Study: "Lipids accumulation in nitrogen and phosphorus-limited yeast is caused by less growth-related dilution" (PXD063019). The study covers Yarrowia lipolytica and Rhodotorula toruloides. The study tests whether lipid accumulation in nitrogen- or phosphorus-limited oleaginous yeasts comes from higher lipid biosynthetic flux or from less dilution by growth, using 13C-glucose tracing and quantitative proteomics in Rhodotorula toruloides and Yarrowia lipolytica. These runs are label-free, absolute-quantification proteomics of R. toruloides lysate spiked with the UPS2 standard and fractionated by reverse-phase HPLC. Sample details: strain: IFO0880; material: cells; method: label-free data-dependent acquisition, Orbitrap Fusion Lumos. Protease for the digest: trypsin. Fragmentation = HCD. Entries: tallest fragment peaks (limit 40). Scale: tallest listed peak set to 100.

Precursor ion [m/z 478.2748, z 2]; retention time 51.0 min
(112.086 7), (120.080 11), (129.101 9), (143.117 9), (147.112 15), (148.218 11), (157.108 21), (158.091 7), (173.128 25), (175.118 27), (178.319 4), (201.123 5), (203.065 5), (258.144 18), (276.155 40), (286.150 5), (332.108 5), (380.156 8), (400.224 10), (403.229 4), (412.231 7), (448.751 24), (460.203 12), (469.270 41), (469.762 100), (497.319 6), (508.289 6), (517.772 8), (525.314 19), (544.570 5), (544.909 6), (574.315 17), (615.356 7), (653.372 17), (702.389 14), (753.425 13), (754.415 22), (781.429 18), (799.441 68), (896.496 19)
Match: RPSAIQQR (confident)
Molecular formula: C39H70N16O12 | Theoretical neutral mass: 954.5359 Da | Precursor error: -0.9 ppm | Share of listed intensity explained: 56% | Bonds covered: 7 of 7 | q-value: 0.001 | Measured neutral mass: 954.535 Da | Peptide ends: one end was not made by the enzyme | Residues the ladder does not order: none
What each peak is: 175.12 -> y1; 615.36 -> y5; 702.39 -> y6; 799.44 -> y7; 400.22 -> y7^2; 412.23 -> b4; 525.31 -> b5; 653.37 -> b6; 781.43 -> b7; 157.11 -> y1-H2O; 158.09 -> y1-NH3; 286.15 -> y2-NH3; 508.29 -> b5-NH3; 497.32 -> a5; 469.27 -> precursor-H2O^2; 469.76 -> precursor-NH3^2; 112.09 -> R-NH3 immonium